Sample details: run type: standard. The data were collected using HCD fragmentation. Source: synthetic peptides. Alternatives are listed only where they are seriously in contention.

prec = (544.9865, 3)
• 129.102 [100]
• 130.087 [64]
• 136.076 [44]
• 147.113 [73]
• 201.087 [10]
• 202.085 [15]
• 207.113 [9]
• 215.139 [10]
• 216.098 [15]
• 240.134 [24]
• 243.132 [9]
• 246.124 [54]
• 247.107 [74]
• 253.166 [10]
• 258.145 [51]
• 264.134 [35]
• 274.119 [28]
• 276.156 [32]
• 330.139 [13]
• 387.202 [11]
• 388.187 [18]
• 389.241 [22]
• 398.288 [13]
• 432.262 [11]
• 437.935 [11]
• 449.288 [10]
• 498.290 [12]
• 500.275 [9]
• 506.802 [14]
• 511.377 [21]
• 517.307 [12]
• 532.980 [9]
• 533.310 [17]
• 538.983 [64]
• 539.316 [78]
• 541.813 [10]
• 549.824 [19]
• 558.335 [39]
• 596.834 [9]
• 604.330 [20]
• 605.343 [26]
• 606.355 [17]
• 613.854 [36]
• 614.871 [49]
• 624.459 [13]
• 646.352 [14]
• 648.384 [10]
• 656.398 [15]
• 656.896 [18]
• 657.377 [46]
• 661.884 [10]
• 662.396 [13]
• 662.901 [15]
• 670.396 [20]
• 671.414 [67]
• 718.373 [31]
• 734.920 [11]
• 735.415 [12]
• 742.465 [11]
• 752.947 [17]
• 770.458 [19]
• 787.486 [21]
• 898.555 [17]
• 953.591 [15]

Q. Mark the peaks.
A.
147.113 → y1 +K
276.156 → y2 +E
389.241 → y3 +L
604.330 → y5 +SQ
718.373 → y6 +N
558.335 → y9 2+ +RLK
614.871 → y10 2+ +L
671.414 → y11 2+ +L
752.947 → y12 2+ +Y
787.486 → b6
129.102 → y1-H2O
130.087 → y1-NH3
258.145 → y2-H2O
500.275 → y4-NH3
606.355 → y10-NH3 2+
662.901 → y11-NH3 2+
274.119 → b2-H2O
387.202 → b3-H2O
388.187 → b3-NH3
657.377 → b5-NH3
770.458 → b6-NH3
898.555 → b7-NH3
449.288 → b7-H2O 2+
506.802 → b8-NH3 2+
549.824 → b9-H2O 2+
613.854 → b10-H2O 2+
670.396 → b11-H2O 2+
734.920 → b12-H2O 2+
735.415 → b12-NH3 2+
264.134 → a2
538.983 → precursor-H2O 3+
539.316 → precursor-NH3 3+
215.139 → int. LE-CO
216.098 → int. SQ
243.132 → int. LE
330.139 → int. NSQ
398.288 → int. RLK
136.076 → Imm-Y

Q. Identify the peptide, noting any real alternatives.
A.
- QYLLRLKNSQLEK - confident, 99%

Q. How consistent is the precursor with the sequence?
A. Theory gives m/z 544.9859; the error is then +1.1 ppm.

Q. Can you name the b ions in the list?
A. b6.

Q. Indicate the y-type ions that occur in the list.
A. y1, y2, y3, y5, y6, y9, y10, y11 and y12.

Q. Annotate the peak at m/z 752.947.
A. m/z 752.947 corresponds to y12 2+, i.e. the last 12 residues (YLLRLKNSQLEK), charge 2+.